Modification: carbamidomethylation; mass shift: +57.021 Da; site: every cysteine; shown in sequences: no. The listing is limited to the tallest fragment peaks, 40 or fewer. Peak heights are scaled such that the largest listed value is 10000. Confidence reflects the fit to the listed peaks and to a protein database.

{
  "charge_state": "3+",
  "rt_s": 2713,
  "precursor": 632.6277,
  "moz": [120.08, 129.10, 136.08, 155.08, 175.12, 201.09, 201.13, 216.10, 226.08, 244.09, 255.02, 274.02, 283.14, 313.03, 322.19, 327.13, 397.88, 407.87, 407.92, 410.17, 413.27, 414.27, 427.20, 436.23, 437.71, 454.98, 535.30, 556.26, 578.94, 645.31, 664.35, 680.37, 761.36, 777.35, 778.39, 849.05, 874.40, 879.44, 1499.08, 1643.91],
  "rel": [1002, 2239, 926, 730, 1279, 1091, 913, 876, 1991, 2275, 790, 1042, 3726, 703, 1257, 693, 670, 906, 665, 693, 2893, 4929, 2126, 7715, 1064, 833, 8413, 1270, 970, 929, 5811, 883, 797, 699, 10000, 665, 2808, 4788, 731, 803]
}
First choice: SGPGQFAENETNEVNFR - confident
Molecular formula: C80H118N24O30
Bonds covered: 9 of 16
Annotated peaks: 175.12 (y1); 322.19 (y2); 436.23 (y3); 535.30 (y4); 664.35 (y5); 778.39 (y6); 879.44 (y7); 427.20 (b5); 645.31 (b7); 761.36 (y6-NH3); 410.17 (b5-NH3); 556.26 (b6-H2O); 155.08 (int. GP); 201.09 (int. AE); 216.10 (int. TN); 226.08 (int. EN-H2O); 244.09 (int. EN); 283.14 (int. PGQ); 120.08 (F immonium)

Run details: The sample is from Homo sapiens. The data were collected using HCD fragmentation.